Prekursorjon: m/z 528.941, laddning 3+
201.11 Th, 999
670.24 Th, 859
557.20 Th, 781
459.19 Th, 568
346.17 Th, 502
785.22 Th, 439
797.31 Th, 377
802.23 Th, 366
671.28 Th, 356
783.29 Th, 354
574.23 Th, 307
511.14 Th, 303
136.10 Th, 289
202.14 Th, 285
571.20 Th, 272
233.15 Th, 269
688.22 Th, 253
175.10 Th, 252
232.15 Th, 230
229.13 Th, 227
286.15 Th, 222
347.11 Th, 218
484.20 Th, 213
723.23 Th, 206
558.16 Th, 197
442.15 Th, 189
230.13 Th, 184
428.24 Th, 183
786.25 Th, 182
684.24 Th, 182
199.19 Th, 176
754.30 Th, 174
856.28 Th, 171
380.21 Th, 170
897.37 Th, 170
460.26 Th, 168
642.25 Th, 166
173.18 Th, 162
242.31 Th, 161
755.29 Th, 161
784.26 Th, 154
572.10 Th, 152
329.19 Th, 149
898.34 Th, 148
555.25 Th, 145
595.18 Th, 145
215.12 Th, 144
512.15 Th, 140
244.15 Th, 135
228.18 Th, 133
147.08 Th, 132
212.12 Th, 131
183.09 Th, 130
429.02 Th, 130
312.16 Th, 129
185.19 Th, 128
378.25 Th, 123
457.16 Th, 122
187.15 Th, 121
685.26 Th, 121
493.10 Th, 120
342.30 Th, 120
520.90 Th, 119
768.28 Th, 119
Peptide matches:
1. N[+0.9840]GRVEILNNDLGNR [99%]
Molecular formula: C64H109N23O24
Calculated mass: 1583.8016 Da
Explained intensity: 37%
Bonds covered: 9 of 13
Measured neutral mass: 1583.801 Da
Residues the ladder does not order: N1-V4, G12-N13
Fragment ions: {"y1": 175.10, "y3": 346.17, "b4": 428.24, "y4-17": 442.15, "y4": 459.19, "y4 M+1": 460.26, "b5": 557.20, "b5 M+1": 558.16, "y5": 574.23, "b6": 670.24, "b6 M+1": 671.28, "y6": 688.22, "b7": 783.29, "b7 M+1": 784.26, "y7": 802.23, "b8": 897.37}

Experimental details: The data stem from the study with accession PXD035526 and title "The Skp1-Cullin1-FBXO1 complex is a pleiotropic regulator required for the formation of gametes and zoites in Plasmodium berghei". The sample material stems from Plasmodium berghei anka. Experimental condition: strain: ANKA; extract: anti-HA co-immunoprecipitation. MS2 resolution: low (0.5 m/z tolerance).